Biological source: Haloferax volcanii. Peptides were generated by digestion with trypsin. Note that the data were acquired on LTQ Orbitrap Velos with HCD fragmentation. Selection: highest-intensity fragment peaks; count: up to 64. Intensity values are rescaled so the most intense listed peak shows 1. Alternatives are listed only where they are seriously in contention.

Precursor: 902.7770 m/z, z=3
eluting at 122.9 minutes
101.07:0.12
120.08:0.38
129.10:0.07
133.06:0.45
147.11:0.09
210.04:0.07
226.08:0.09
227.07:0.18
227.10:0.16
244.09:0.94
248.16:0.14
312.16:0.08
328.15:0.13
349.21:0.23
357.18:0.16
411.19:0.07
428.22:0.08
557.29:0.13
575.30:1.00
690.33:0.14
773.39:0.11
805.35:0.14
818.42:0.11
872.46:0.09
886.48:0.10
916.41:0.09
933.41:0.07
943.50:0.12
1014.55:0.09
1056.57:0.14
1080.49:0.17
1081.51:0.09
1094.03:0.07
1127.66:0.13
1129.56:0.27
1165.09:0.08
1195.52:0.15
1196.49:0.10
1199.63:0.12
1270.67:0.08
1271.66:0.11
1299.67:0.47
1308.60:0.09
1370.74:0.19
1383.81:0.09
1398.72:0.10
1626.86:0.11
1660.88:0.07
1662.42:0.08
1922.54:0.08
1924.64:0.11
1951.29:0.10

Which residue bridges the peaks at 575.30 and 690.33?
The step is 115.03; aspartate (D) has residue mass 115.03 and matches it.

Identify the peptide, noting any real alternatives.
DQLASFRPVDLGVLDFQDDPETTK, probability 99%

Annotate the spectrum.
575.30 is y5; 244.09 is b2; 1299.67 is b12; 120.08 is imm. F; 1129.56 is b10; 349.21 is y3; 1370.74 is a13; 227.07 is b2-NH3; 1080.49 is y9; 357.18 is b3; 227.10 is int(PE); 1195.52 is y10; 248.16 is y2; 690.33 is y6; 805.35 is y7; 328.15 is int(PET); 557.29 is y5-H2O; 101.07 is imm. Q; 818.42 is b7; 1626.86 is b15; 1398.72 is b13; 147.11 is y1; 1308.60 is y11; 1014.55 is b9; 226.08 is b2-H2O; 428.22 is b4; 312.16 is int(PVD); 411.19 is b4-NH3; 129.10 is y1-H2O; 933.41 is y8

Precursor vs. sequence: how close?
The error is -3.4 ppm, given a calculated m/z of 902.7801.

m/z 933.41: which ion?
m/z 933.41 represents y8, namely the last 8 residues (QDDPETTK), charge 1+.